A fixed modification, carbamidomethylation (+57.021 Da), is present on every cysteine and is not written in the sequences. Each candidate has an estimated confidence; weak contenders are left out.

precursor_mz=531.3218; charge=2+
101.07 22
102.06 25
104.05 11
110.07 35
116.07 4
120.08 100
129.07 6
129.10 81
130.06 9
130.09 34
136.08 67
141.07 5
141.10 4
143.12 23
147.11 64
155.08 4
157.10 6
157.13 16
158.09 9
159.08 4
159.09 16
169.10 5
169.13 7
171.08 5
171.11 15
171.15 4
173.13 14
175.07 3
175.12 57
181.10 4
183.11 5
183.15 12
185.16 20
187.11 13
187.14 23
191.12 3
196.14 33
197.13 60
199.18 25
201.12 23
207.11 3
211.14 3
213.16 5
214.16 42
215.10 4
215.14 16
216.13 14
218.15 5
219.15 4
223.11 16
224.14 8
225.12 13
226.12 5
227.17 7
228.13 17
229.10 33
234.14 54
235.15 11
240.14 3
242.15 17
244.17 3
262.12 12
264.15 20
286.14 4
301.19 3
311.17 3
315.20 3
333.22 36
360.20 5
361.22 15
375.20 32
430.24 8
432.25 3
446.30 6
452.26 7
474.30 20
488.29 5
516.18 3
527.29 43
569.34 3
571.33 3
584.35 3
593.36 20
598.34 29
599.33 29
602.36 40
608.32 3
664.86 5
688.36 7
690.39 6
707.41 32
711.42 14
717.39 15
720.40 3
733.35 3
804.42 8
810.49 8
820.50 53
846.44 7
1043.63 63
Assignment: QLLNFIVSK
Assignment confidence: 0.99
Mods: none
Calculated mass: 1060.6281 Da
Precursor mass error: +0.9 ppm
Bond coverage: 7 of 8
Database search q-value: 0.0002
Source protein: Adenosine monophosphate deaminase, putative (Tb09.160.5250, Q38EM6)
Protein positions: 946-954
Observed mass: 1060.629 Da
What each peak is: 120.08 = F immonium, 129.10 = y1-H2O, 147.11 = y1, 234.14 = y2, 820.50 = y7, 214.16 = a2, 333.22 = y3, 130.09 = y1-NH3, 707.41 = y6, 375.20 = int LNF, 598.34 = b5-H2O, 599.33 = b5-NH3, 101.07 = a1, 593.36 = y5, 242.15 = b2, 215.14 = y4-NH3^2, 216.13 = y2-H2O, 711.42 = b6-H2O, 225.12 = b2-NH3, 810.49 = b7-H2O, 224.14 = b2-H2O, 452.26 = b4-NH3, 446.30 = y4, 690.39 = y6-NH3, 488.29 = int LLNF, 315.20 = y3-H2O

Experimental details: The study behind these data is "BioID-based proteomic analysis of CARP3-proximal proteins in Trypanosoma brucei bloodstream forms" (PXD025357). The sample is from Trypanosoma brucei. BioID streptavidin enrichment; short SDS-PAGE single band, reduction, alkylation, in-gel trypsin digest; nanoLC C18 108 min gradient on Q Exactive, positive mode, top-12 data-dependent HCD. The sample: material: cells; time: bloodstream form. Digestion was done with trypsin. The mass spectrometer was Q Exactive. The software merged each recognised isotope cluster into one peak at charge 1.